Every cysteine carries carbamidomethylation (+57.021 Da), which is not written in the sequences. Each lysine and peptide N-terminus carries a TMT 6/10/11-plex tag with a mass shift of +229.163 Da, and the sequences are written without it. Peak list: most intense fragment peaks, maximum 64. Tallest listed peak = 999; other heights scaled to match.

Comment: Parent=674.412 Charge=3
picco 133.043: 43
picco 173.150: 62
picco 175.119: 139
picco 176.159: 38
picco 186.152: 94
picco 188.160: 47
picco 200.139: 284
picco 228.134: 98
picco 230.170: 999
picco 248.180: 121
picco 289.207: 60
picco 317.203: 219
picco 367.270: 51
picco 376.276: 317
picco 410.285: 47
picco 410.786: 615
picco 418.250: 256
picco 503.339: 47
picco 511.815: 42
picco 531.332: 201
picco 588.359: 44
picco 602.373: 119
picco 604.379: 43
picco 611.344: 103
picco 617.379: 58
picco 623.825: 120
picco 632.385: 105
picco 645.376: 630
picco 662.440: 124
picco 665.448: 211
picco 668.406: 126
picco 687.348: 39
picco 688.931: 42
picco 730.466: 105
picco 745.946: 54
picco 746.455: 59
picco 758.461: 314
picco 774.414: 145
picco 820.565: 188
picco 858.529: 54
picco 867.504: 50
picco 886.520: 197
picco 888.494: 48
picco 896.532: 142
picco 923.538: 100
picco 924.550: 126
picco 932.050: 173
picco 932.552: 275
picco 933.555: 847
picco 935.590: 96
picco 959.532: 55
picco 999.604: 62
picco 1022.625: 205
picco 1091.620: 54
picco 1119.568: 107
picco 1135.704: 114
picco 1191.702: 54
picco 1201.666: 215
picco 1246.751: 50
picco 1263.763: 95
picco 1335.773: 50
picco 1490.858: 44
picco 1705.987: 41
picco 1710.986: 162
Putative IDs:
1) STLNIQLSDSKK, probability 0.99
Modified residues: only the fixed ones; Elemental formula: C80[13C]12H160N19[15N]3O27; Calculated mass: 2020.2137 Da; Matched intensity: 60%; Bond coverage: 11 of 11; Protein's organism: Homo sapiens; Observed mass: 2020.214 Da
Annotation: 200.14 (internal-LN-CO), 228.13 (internal-LN), 230.17 (whole tag), 289.21 (a1), 317.20 (b1), 367.27 (y2++), 376.28 (y1), 410.79 (y3++), 418.25 (b2), 503.34 (a3), 511.82 (y5++), 531.33 (b3), 617.38 (a4), 632.39 (y7++), 645.38 (b4), 668.41 (prec-H2O+++), 688.93 (y8++), 730.47 (a5), 745.95 (y9++), 758.46 (b5), 820.57 (y3), 858.53 (a6), 886.52 (b6), 935.59 (y4), 999.60 (b7), 1022.63 (y5), 1135.70 (y6), 1201.67 (b9), 1246.75 (y7-NH3), 1263.76 (y7)

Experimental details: Sample: Homo sapiens. Experimental condition: material: lung tissue; clinical group: never-smoker lung adenocarcinoma without EGFR or ALK alteration; extract: tryptic peptides, high-pH reversed-phase fraction, global proteome; fraction: 12. Proteolysis was carried out with trypsin. Data were collected with HCD fragmentation on Q Exactive.